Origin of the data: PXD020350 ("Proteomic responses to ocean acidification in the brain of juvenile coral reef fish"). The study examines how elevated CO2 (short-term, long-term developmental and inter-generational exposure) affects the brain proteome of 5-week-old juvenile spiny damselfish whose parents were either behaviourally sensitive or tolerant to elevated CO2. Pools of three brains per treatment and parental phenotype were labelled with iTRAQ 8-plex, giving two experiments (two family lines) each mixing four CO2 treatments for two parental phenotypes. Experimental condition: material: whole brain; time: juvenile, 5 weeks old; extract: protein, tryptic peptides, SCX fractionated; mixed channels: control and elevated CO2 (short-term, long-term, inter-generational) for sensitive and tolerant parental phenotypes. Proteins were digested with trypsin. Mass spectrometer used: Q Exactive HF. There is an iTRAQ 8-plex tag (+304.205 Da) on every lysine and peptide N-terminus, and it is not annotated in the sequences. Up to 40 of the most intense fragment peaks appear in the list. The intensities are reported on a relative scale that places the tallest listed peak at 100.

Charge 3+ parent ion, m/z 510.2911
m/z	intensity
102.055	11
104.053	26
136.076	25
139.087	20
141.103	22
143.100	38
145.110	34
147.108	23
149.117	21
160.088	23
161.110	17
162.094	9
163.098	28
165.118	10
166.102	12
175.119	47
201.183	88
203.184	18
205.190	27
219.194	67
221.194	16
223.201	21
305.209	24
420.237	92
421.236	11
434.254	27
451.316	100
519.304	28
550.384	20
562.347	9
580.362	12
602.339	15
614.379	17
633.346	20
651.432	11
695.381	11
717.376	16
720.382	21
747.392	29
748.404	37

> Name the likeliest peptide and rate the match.
DVNNMTVK
ID confidence: 99%
Alternative assignments: none close

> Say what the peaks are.
104.05 (Imm-M) | 305.21 (whole tag) | 420.24 (b1) | 451.32 (y1) | 519.30 (b2) | 550.38 (y2) | 633.35 (b3) | 651.43 (y3) | 747.39 (b4)

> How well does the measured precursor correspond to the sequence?
We calculate m/z 510.2920, so the error is -1.7 ppm.

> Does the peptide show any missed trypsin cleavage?
Zero missed sites.